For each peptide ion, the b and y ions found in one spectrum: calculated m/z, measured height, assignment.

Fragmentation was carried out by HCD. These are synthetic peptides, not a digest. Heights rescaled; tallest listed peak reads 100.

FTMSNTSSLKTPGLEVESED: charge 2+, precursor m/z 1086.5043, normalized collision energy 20
mz[974.4313]=100 "y9"
mz[1198.5773]=85 "b11"
mz[911.9482]=59 "b17^2+"
mz[1019.9855]=44 "b19^2+"
mz[1075.4790]=35 "y10"
mz[1203.5740]=32 "y11"
mz[1693.8466]=31 "b16"
mz[479.1620]=30 "y4"
mz[955.4642]=27 "b18^2+"
mz[1097.5295]=22 "b10"
mz[1465.7356]=21 "b14"
mz[962.4462]=21 "y18^2+"
mz[578.2304]=21 "y5"
mz[847.4269]=21 "b16^2+"
mz[707.2730]=19 "y6"
mz[1594.7781]=18 "b15"
mz[1403.6901]=17 "y13"
mz[350.1194]=17 "y3"
mz[969.4346]=16 "b9"
mz[1490.7220]=16 "y14"
mz[1316.6580]=14 "y12"
mz[797.8927]=14 "b15^2+"
mz[896.9260]=11 "y17^2+"
mz[682.2865]=10 "b6"
mz[1591.7698]=8 "y15"
mz[1822.8892]=8 "b17"
mz[467.1959]=7 "b4"
mz[249.1234]=6 "b2"
mz[856.3505]=6 "b8"
mz[263.0874]=5 "y2"
mz[1705.8126]=5 "y16"
mz[1792.8447]=5 "y17"
mz[581.2388]=4 "b5"
mz[1352.6515]=4 "b13"
mz[769.3185]=4 "b7"
mz[820.3571]=4 "y7"
mz[877.3785]=3 "y8"

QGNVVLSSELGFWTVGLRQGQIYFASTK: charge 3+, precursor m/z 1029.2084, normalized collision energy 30
mz[1030.0416]=100 "y18^2+"
mz[300.1302]=89 "b3"
mz[399.1987]=69 "b4"
mz[335.1925]=54 "y3"
mz[406.2296]=42 "y4"
mz[553.2980]=41 "y5"
mz[716.3614]=37 "y6"
mz[186.0873]=36 "b2"
mz[248.1605]=32 "y2"
mz[1294.6790]=29 "y23^2+"
mz[147.1128]=26 "y1"
mz[834.9570]=23 "y15^2+"
mz[498.2671]=22 "b5"
mz[1468.7906]=21 "y13"
mz[1086.5836]=19 "y19^2+"
mz[1142.5841]=19 "y10"
mz[1001.5309]=17 "y17^2+"
mz[1194.6210]=17 "y21^2+"
mz[829.4454]=11 "y7"
mz[698.3832]=11 "b7"
mz[1344.2133]=11 "y24^2+"
mz[611.3511]=10 "b6"
mz[1298.6852]=10 "y11"

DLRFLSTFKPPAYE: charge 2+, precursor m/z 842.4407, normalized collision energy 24
mz[576.2664]=100 "y5"
mz[784.9272]=66 "y13^2+"
mz[1108.6150]=58 "b9"
mz[768.9141]=40 "b13^2+"
mz[833.4516]=24 "b7"
mz[687.3824]=19 "b12^2+"
mz[603.3375]=9 "b10^2+"
mz[479.2137]=6 "y4"
mz[980.5200]=6 "b8"
mz[704.3614]=5 "y6"
mz[645.3719]=4 "b5"
mz[148.0604]=3 "y1"
mz[385.2194]=3 "b3"
mz[728.3852]=3 "y12^2+"
mz[651.8639]=2 "b11^2+"
mz[1205.6677]=2 "b10"
mz[1039.5095]=2 "y9"
mz[229.1183]=2 "b2"
mz[311.1237]=2 "y2"
mz[851.4298]=2 "y7"
mz[732.4039]=2 "b6"
mz[952.4775]=1 "y8"
mz[1152.5935]=1 "y10"

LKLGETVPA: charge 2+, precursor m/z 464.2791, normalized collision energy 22
mz[187.1077]=100 "y2"
mz[741.4505]=62 "b7"
mz[242.1863]=4 "b2"
mz[642.3821]=2 "b6"
mz[541.3344]=2 "b5"
mz[686.3719]=2 "y7"
mz[419.7553]=1 "b8^2+"
mz[286.1761]=1 "y3"
mz[371.2289]=1 "b7^2+"
mz[814.4669]=1 "y8"
mz[355.2704]=1 "b3"
mz[412.2918]=1 "b4"
mz[573.2878]=1 "y6"
mz[516.2664]=1 "y5"
mz[321.6947]=1 "b6^2+"

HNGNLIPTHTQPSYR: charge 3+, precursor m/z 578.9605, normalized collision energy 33
mz[1086.5327]=100 "y9"
mz[536.2576]=68 "b5"
mz[175.1190]=67 "y1"
mz[522.2671]=65 "y4"
mz[751.3734]=59 "y6"
mz[649.3416]=51 "b6"
mz[252.1091]=40 "b2"
mz[543.7700]=40 "y9^2+"
mz[650.3256]=32 "y5"
mz[423.1735]=27 "b4"
mz[444.7198]=26 "y7^2+"
mz[888.4323]=25 "y7"
mz[989.4799]=15 "y8"
mz[847.4421]=12 "b8"
mz[495.2436]=10 "y8^2+"
mz[600.3120]=8 "y10^2+"
mz[543.2780]=8 "b10^2+"

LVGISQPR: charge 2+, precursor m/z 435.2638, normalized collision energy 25
mz[657.3679]=100 "y6"
mz[487.2623]=22 "y4"
mz[213.1598]=22 "b2"
mz[270.1812]=8 "b3"
mz[756.4363]=6 "y7"
mz[600.3464]=4 "y5"
mz[378.7218]=3 "y7^2+"
mz[272.1717]=3 "y2"
mz[400.2303]=2 "y3"
mz[383.2653]=1 "b4"
mz[175.1190]=1 "y1"
mz[300.6768]=1 "y5^2+"
mz[329.1876]=1 "y6^2+"
mz[244.1348]=1 "y4^2+"
mz[470.2973]=1 "b5"
mz[598.3559]=1 "b6"

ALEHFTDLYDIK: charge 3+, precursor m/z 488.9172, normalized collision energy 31
mz[260.1969]=100 "y2"
mz[538.2871]=51 "y4"
mz[147.1128]=44 "y1"
mz[814.3730]=35 "b7"
mz[1014.5142]=28 "y8"
mz[375.2238]=28 "y3"
mz[576.2902]=28 "y9^2+"
mz[651.3712]=21 "y5"
mz[867.4458]=19 "y7"
mz[185.1284]=17 "b2"
mz[766.3981]=16 "y6"
mz[451.2299]=12 "b4"
mz[697.3535]=11 "y11^2+"
mz[598.2984]=11 "b5"
mz[640.8115]=10 "y10^2+"
mz[927.4570]=8 "b8"
mz[699.3461]=4 "b6"
mz[407.6901]=4 "b7^2+"
mz[269.6472]=4 "y4^2+"
mz[326.1892]=2 "y5^2+"
mz[1151.5731]=2 "y9"
mz[1205.5474]=1 "b10"
mz[350.1767]=1 "b6^2+"
mz[434.2266]=1 "y7^2+"
mz[314.1711]=1 "b3"

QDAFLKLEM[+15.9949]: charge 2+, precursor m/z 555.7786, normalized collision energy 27
mz[649.3589]=100 "y5"
mz[536.2748]=80 "y4"
mz[166.0532]=54 "y1"
mz[867.4645]=47 "y7"
mz[796.4274]=46 "y6"
mz[244.0928]=30 "b2"
mz[315.1299]=21 "b3"
mz[408.1799]=18 "y3"
mz[982.4914]=17 "y8"
mz[295.0958]=14 "y2"
mz[398.7173]=11 "y6^2+"
mz[945.5040]=8 "b8"
mz[462.1983]=5 "b4"
mz[575.2824]=3 "b5"
mz[816.4614]=3 "b7"
mz[434.2359]=1 "y7^2+"

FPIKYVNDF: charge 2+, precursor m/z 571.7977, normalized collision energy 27
mz[498.2635]=100 "y8^2+"
mz[489.2582]=37 "b8^2+"
mz[898.4669]=34 "y7"
mz[281.1132]=29 "y2"
mz[166.0863]=25 "y1"
mz[995.5197]=24 "y8"
mz[977.5091]=22 "b8"
mz[862.4822]=21 "b7"
mz[785.3828]=21 "y6"
mz[245.1284]=19 "b2"
mz[748.4392]=15 "b6"
mz[395.1561]=7 "y3"
mz[358.2125]=5 "b3"
mz[486.3075]=4 "b4"
mz[657.2878]=4 "y5"
mz[649.3708]=4 "b5"
mz[494.2245]=2 "y4"
mz[431.7447]=1 "b7^2+"
mz[325.1891]=1 "b5^2+"